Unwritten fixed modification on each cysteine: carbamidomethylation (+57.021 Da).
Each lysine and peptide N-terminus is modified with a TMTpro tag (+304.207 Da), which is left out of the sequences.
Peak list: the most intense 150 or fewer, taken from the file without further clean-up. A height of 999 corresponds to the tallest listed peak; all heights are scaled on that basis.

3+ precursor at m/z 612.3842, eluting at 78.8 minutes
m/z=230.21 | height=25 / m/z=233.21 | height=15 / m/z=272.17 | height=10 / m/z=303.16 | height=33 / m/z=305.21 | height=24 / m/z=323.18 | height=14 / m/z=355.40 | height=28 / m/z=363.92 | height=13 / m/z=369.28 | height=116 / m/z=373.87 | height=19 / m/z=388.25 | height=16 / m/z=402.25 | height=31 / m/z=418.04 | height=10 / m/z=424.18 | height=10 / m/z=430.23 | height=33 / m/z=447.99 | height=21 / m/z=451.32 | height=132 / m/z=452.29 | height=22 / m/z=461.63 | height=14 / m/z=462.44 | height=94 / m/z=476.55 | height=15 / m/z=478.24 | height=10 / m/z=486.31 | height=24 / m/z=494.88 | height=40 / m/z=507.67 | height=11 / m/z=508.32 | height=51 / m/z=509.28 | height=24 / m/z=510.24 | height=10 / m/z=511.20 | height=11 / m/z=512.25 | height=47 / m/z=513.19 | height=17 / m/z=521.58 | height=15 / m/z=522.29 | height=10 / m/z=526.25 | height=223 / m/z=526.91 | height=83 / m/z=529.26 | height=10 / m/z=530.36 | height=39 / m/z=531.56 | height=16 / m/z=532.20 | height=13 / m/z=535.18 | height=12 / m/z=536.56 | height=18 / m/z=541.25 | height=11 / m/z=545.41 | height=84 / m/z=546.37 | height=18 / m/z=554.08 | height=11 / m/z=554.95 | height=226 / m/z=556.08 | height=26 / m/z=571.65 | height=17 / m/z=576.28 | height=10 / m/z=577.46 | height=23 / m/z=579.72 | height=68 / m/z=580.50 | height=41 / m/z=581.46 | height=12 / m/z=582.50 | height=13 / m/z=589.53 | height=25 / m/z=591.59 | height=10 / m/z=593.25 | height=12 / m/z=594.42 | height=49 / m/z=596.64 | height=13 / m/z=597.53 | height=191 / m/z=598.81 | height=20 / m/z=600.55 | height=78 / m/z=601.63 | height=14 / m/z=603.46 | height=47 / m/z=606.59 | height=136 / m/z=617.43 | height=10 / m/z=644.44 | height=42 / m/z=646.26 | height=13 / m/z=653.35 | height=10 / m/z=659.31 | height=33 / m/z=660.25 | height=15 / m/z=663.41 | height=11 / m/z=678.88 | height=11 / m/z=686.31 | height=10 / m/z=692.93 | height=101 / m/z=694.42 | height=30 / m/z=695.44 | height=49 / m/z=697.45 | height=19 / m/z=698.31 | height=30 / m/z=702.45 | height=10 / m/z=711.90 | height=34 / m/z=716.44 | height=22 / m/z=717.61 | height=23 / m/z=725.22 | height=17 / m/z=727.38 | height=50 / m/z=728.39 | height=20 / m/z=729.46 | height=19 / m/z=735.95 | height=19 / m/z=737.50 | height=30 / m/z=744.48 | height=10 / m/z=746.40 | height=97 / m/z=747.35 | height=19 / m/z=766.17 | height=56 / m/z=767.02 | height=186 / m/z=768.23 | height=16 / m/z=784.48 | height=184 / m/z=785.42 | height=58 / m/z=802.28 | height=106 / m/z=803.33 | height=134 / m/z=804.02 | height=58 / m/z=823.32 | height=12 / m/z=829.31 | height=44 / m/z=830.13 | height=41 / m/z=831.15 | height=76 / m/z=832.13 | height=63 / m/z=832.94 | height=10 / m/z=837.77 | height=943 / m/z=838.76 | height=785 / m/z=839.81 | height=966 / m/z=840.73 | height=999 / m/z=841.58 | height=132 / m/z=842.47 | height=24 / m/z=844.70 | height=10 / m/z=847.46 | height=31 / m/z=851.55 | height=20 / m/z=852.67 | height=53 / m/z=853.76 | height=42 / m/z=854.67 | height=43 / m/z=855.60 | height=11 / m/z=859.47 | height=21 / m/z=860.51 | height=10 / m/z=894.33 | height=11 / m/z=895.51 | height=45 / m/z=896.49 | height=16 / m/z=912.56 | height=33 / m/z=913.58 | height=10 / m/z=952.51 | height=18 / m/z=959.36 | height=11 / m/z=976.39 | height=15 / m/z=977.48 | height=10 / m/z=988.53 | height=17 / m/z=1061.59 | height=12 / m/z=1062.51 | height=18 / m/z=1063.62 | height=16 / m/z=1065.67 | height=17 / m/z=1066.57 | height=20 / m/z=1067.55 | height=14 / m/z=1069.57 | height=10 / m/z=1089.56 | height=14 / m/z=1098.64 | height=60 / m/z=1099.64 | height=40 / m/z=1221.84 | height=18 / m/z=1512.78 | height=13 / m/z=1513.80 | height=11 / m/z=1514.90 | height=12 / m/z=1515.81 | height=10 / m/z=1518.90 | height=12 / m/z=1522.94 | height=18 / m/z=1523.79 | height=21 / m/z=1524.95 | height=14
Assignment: KWQGIYK (confident)
PTMs: only the fixed ones | Chemical formula: C69[13C]21H142N14[15N]6O19 | Calculated monoisotopic mass: 1834.1287 Da | Precursor mass error: +1.1 ppm | Share of listed intensity explained: 19% | Cleavages seen: 5 of 6
Peak assignments: b1²⁺ 369.28; y1 451.32; y1+i 452.29; b2²⁺ 462.44; b3²⁺ 526.25; b4²⁺ 554.95; y2-NH3 597.53; precursor-H2O³⁺ 606.59; b6²⁺ 692.93; y3 727.38; y3+i 728.39; b1 737.50; y4 784.48; y4+i 785.42; y5 912.56; y5+i 913.58; y6 1098.64; y6+i 1099.64

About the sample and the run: Organism(s): Rattus norvegicus. Conditions of this sample: strain: Sprague Dawley; material: supraoptic nucleus (neuronal cell bodies); group: treatments mixed within TMT plex: control and 48 h water deprivation; fraction: 13. For digestion, trypsin was used. How were the spectra acquired? On Orbitrap Fusion Lumos, using CID. Expect fragment mass errors of up to 0.5 m/z.